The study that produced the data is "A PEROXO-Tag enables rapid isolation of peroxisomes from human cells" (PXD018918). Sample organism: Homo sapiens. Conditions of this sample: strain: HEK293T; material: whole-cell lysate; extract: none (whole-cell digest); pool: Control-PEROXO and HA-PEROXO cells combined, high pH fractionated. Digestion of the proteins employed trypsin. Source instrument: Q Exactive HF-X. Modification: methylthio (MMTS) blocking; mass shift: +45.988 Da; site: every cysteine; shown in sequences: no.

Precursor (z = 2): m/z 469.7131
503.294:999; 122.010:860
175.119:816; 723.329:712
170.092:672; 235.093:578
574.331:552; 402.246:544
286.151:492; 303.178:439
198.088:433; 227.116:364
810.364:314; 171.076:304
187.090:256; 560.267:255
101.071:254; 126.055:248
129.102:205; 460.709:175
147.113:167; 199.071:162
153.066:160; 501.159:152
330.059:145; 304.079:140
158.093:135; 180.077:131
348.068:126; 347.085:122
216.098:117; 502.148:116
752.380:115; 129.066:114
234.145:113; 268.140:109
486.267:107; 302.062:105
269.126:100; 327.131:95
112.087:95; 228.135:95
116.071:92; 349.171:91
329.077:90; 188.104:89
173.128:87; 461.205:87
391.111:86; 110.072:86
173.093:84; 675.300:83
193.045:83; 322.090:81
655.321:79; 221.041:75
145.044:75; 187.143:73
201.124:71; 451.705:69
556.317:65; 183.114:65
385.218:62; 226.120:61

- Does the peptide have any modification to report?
  Negative.

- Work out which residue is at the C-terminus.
  R, arginine.

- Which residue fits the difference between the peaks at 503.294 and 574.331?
  Observed 71.037, residue mass 71.037, matched to alanine (A).

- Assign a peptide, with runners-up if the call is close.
  1. QSCATVQR, 0.99

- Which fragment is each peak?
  [(175.119, "y1"), (303.178, "y2"), (402.246, "y3"), (503.294, "y4"), (574.331, "y5"), (723.329, "y6"), (810.364, "y7"), (216.098, "b2"), (158.093, "y1-NH3"), (286.151, "y2-NH3"), (385.218, "y3-NH3"), (486.267, "y4-NH3"), (556.317, "y5-H2O"), (198.088, "b2-H2O"), (199.071, "b2-NH3"), (347.085, "b3-H2O"), (348.068, "b3-NH3"), (101.071, "a1"), (188.104, "a2"), (460.709, "p-H2O++"), (173.093, "AT internal"), (173.128, "TV-CO internal"), (183.114, "TV-H2O internal"), (193.045, "CA-CO internal"), (201.124, "TV internal"), (221.041, "CA internal"), (228.135, "VQ internal"), (304.079, "CAT-H2O internal"), (322.090, "CAT internal"), (112.087, "R-NH3 immonium")]

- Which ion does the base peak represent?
  m/z 503.294 is due to y4, that is, the last 4 residues (TVQR), charge 1+.

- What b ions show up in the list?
  b2.

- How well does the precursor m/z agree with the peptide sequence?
  A theoretical m/z of 469.7128 puts the error at +0.7 ppm.